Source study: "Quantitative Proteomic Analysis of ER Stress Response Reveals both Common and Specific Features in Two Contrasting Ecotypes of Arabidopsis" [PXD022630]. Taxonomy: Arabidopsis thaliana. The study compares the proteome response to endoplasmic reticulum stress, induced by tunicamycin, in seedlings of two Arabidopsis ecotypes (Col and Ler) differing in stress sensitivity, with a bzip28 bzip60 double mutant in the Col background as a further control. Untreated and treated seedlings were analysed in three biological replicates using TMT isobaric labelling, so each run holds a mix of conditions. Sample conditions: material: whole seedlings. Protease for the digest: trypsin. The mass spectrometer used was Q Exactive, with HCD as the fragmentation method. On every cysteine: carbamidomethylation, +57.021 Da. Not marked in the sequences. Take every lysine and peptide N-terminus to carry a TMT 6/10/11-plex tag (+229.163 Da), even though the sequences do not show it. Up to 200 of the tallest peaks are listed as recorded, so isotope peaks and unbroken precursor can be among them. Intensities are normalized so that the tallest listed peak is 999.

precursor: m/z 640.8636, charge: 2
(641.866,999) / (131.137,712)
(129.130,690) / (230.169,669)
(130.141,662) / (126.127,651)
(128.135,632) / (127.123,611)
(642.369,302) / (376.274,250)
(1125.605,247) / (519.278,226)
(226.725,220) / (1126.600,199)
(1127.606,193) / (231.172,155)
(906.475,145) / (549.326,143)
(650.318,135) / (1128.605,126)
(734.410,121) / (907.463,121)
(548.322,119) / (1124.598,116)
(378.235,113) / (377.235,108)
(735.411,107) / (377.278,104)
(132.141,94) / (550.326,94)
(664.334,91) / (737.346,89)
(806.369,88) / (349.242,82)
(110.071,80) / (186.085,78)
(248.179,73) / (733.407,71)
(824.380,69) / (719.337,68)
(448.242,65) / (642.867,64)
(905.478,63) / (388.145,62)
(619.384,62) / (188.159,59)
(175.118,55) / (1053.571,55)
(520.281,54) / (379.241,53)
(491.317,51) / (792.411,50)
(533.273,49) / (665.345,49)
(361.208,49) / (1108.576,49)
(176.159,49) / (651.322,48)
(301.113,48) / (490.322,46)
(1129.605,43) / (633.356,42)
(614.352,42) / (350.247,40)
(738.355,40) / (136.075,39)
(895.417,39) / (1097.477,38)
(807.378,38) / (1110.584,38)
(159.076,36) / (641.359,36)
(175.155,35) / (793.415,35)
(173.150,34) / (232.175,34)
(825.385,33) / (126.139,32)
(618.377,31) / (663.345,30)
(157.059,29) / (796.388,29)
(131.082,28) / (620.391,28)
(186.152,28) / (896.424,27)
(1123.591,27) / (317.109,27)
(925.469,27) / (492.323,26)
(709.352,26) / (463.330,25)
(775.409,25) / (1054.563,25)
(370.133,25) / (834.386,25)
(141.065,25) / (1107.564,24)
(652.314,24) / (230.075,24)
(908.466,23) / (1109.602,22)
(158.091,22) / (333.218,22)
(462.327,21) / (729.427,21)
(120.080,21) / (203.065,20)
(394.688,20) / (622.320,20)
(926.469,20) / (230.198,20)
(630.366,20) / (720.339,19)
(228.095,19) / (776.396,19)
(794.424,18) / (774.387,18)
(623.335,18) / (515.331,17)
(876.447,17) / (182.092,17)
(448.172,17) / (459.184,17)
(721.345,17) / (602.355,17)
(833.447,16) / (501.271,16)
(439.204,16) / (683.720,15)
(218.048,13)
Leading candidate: FLQDGDK
ID confidence: confident
Calculated mass: 1279.7178 Da | Error: -4.0 ppm | Explained intensity: 46% | Bond coverage: 5 of 6 | Neutral mass: 1279.713 Da | Order not fixed by the main ion series: G5-D6
Assignments:
mz,ion
120.080,imm F
126.127,tag reporter
127.123,tag reporter
128.135,tag reporter
129.130,tag reporter
130.141,tag reporter
131.137,tag reporter
132.141,tag reporter M+1
230.169,cleaved tag
231.172,cleaved tag M+1
232.175,cleaved tag M+2
349.242,a1
350.247,a1 M+1
376.274,y1
377.235,b1
377.278,y1 M+1
462.327,a2
490.322,b2
548.322,y3
618.377,b3
663.345,y4
733.407,b4
774.387,y5-NH3